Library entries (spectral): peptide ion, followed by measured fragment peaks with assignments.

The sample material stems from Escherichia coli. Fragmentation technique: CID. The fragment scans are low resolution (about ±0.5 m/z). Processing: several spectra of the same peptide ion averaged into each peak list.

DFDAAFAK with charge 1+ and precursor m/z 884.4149
263.1 6 | 289.3 6 | 290.2 5 | 334.2 10
335.2 4 | 341.8 4 | 355.2 4 | 359.3 6
360.1 13 | 361.1 8 | 365.3 48 <y3> | 366.2 13 <y3 isotope>
378.1 9 <b3> | 379.2 4 | 387.2 8 | 404.1 9
405.1 19 | 406.3 5 | 426.2 4 | 430.1 9
431.3 12 | 435.1 6 | 436.4 17 | 437.3 5
449.1 14 <b4> | 449.9 5 | 456.2 9 | 457.1 7
458.1 6 | 474.1 10 | 475.2 13 | 476.4 12
480.2 9 | 481.2 7 | 483.9 7 | 485.0 4
489.3 5 | 492.2 5 | 502.0 23 <b5-H2O> | 503.1 10 <b5-H2O isotope>
506.0 8 | 507.2 100 <y5> | 508.2 27 <y5 isotope> | 520.2 44 <b5>
521.0 12 | 522.3 5 | 525.0 8 | 528.1 6
532.1 7 | 533.2 11 | 534.2 6 | 544.9 4
546.1 9 | 550.6 10 | 551.3 20 | 552.2 12
573.2 11 | 574.2 4 | 578.2 20 | 578.6 16
591.3 19 | 592.3 4 | 596.1 8 | 597.2 7
603.2 10 | 604.2 11 <y6-H2O> | 605.3 5 <y6-H2O isotope> | 621.4 8
622.3 44 <y6> | 623.2 17 <y6 isotope> | 631.3 7 | 639.2 5
649.1 24 <b6-H2O> | 650.1 10 <b6-H2O isotope> | 667.1 51 <b6> | 668.2 18 <b6 isotope>
693.3 11 | 694.1 5 | 701.3 5 | 702.5 4
710.1 7 | 720.3 26 <b7-H2O> | 721.2 8 <b7-H2O isotope> | 738.0 29
739.3 14 | 769.3 80 <y7> | 770.4 35 <y7 isotope> | 817.6 7
821.8 15 | 822.8 7 | 823.5 5 | 831.0 4
832.8 5 | 849.5 11 | 853.5 6 | 857.7 7
866.3 35 <precursor-H2O> | 867.4 62 <precursor-NH3> | 868.4 25 | 870.0 13
P(correct): 99%